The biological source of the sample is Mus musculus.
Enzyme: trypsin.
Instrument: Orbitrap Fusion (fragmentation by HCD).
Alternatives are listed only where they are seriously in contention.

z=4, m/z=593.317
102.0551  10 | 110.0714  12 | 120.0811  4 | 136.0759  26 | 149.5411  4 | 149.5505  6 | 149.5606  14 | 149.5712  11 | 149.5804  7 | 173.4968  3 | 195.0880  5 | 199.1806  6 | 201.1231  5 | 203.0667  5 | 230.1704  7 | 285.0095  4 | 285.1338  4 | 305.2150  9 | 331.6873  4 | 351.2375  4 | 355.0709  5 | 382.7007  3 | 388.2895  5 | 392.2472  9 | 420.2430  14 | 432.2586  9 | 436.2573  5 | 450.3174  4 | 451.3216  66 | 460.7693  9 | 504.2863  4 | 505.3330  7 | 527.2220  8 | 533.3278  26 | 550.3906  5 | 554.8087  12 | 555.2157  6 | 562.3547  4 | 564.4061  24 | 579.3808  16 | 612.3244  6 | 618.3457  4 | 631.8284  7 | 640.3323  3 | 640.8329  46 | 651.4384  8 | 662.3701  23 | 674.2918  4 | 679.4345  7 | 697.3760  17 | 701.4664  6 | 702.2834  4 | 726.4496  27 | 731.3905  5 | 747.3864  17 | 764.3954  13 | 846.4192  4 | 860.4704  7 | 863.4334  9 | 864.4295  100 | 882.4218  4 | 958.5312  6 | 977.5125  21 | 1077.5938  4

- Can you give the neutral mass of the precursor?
  In daltons, 2369.239, from (m/z − 1.00728) × 4.

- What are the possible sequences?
  [TMTpro]-DLESDIIGDTSGHFQK[TMTpro]
How sure: firm, 99%

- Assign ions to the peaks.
  b5+ 864.4295
y1+ 451.3216
y9++ 640.8329
y3+ 726.4496
b2+ 533.3278
b3+ 662.3701
b6+ 977.5125
y10++ 697.3760
y2+ 579.3808
b1+ 420.2430
Imm-H 110.0714
y7++ 554.8087
Imm-E 102.0551
y5++ 460.7693
intact tag 305.2150
y4++ 432.2586
a1+ 392.2472
y9-H2O++ 631.8284
a2+ 505.3330
y8++ 612.3244
b4-H2O+ 731.3905
int(GH) 195.0880
int(SD) 203.0667
y6++ 504.2863
y2-NH3+ 562.3547
b5-H2O+ 846.4192
Imm-F 120.0811
int(HF) 285.1338

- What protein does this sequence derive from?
  Annexin A6 (Anxa6, P14824), residues 141 to 156 (shared; other genes: 1).